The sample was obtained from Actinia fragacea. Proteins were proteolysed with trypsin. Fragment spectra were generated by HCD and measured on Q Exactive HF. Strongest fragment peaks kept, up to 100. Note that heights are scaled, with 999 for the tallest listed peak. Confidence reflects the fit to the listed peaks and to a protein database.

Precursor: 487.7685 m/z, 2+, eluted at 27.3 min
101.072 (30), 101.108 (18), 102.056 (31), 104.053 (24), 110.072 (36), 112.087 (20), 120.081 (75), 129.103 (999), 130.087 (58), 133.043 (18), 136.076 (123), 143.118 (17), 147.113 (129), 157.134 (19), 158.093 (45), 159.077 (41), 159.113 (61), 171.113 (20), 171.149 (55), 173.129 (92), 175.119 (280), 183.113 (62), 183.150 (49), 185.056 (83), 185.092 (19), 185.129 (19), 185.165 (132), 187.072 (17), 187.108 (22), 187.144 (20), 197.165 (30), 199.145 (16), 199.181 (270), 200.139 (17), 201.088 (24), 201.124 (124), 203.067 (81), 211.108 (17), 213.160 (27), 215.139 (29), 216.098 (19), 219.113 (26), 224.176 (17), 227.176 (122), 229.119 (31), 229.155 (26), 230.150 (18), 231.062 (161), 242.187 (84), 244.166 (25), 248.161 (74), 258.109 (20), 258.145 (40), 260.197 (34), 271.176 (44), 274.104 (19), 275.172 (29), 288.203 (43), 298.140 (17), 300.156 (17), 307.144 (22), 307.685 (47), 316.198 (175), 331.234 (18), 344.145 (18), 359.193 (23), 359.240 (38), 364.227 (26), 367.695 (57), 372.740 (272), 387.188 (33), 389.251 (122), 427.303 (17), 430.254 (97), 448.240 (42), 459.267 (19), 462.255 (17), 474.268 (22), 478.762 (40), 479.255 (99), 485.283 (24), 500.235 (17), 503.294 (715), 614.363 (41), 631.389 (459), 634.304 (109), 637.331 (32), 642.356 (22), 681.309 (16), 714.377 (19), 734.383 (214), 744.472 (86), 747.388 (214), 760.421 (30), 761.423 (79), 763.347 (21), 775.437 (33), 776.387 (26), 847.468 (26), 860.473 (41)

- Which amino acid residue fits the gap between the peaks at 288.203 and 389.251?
  Here the gap is 101.048, a match for threonine (T) with its residue mass of 101.048.

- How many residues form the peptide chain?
  It contains 8 residues.

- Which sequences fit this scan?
  DDLKNTIR (0.99)

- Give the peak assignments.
  m/z 503.29: y_4
m/z 631.39: y_5
m/z 175.12: y_1
m/z 372.74: y_6++
m/z 316.20: y_5++
m/z 231.06: b_2
m/z 389.25: y_3
m/z 479.26: precursor-NH3++
m/z 430.25: y_7++
m/z 744.47: y_6
m/z 203.07: a_2
m/z 307.69: y_5-NH3++
m/z 158.09: y_1-NH3
m/z 271.18: y_2-NH3
m/z 288.20: y_2
m/z 614.36: y_5-NH3
m/z 478.76: precursor-H2O++
m/z 364.23: y_6-NH3++
m/z 485.28: y_4-H2O
m/z 112.09: Imm-R-NH3
m/z 344.15: b_3
m/z 101.11: Imm-K

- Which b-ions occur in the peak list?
  b2 and b3.

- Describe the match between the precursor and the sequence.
  The theoretical value, m/z 487.7669, yields a relative error of +3.3 ppm.